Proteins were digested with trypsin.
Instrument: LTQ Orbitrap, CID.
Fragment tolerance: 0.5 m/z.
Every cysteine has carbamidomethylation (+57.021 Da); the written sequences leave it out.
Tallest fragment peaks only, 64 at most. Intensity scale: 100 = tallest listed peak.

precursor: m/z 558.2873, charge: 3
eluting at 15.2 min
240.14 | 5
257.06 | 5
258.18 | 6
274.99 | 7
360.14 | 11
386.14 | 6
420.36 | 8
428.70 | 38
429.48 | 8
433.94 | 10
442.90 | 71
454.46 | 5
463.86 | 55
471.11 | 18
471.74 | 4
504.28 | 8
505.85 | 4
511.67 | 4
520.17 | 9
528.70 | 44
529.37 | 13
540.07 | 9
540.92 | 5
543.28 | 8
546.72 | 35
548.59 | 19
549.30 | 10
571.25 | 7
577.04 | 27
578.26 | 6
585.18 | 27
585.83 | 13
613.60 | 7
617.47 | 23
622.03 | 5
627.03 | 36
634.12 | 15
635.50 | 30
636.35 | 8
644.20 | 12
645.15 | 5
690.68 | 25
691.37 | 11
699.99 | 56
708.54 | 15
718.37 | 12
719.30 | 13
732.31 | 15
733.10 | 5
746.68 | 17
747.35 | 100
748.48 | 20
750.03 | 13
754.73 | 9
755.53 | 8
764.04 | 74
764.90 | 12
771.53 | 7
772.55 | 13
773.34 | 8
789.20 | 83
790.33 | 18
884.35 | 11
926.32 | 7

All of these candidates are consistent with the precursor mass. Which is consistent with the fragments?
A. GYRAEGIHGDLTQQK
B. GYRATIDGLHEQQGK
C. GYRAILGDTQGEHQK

A fits best.

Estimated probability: 99%
Ions assigned:
m/z 257.06: y(2)-H2O
m/z 274.99: y(2)
m/z 360.14: b(3)-NH3 or y(10)-H2O+++
m/z 442.90: b(8)++
m/z 463.86: y(8)++
m/z 471.11: b(9)++
m/z 504.28: y(4)
m/z 528.70: b(10)++
m/z 548.59: y(10)++
m/z 577.04: b(5)
m/z 585.18: b(11)++
m/z 634.12: b(6)
m/z 635.50: b(12)++
m/z 690.68: b(13)-H2O++
m/z 699.99: b(13)++
m/z 732.31: y(6)
m/z 747.35: b(7)
m/z 748.48: b(7) iso1
m/z 754.73: b(14)-H2O++
m/z 764.04: b(14)++
m/z 789.20: y(7)
m/z 790.33: y(7) iso1
m/z 884.35: b(8)
m/z 926.32: y(8)